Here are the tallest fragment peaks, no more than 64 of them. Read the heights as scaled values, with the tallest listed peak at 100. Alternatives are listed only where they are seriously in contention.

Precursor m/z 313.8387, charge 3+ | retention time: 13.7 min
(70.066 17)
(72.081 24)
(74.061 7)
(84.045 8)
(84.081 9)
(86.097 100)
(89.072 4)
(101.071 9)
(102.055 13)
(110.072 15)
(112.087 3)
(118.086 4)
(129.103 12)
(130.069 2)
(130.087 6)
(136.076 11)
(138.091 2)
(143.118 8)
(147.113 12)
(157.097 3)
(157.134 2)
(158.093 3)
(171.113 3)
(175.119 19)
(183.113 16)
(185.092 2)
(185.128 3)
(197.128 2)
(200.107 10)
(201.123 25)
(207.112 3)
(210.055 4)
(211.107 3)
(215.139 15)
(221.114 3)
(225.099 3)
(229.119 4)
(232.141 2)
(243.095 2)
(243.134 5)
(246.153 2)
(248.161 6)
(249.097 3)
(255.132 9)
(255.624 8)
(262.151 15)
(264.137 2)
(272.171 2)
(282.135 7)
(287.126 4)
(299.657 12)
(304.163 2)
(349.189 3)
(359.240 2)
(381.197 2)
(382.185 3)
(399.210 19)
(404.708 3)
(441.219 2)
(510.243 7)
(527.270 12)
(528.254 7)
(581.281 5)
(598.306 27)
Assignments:
  175.119 y1
  262.151 y2
  399.210 y3
  200.107 y3++
  527.270 y4
  264.137 y4++
  598.306 y5
  299.657 y5++
  349.189 y6++
  243.134 b2
  158.093 y1-NH3
  381.197 y3-H2O
  382.185 y3-NH3
  510.243 y4-NH3
  255.132 y4-H2O++
  255.624 y4-NH3++
  581.281 y5-NH3
  404.708 y7-H2O++
  215.139 a2
  143.118 int VA-CO
  171.113 int VA
  201.123 int EV-CO
  211.107 int EV-H2O
  225.099 int HS
  229.119 int EV
  72.081 immonium V
  84.045 immonium E-H2O
  86.097 immonium L/I
  101.071 immonium Q
  102.055 immonium E
  110.072 immonium H
  112.087 immonium R-NH3
Proposed sequence: LEVAQHSR, probability 99%
Molecular formula: C39H66N14O13
Error: +0.9 ppm
Bond coverage: 6 of 7
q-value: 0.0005
Organism: Caenorhabditis elegans
Stretches of unproven order: L1-E2

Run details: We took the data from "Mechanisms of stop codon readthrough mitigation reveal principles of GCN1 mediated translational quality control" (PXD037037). The study covers Caenorhabditis elegans and Homo sapiens. Digestion: trypsin. Run on Q Exactive HF, fragmented with HCD.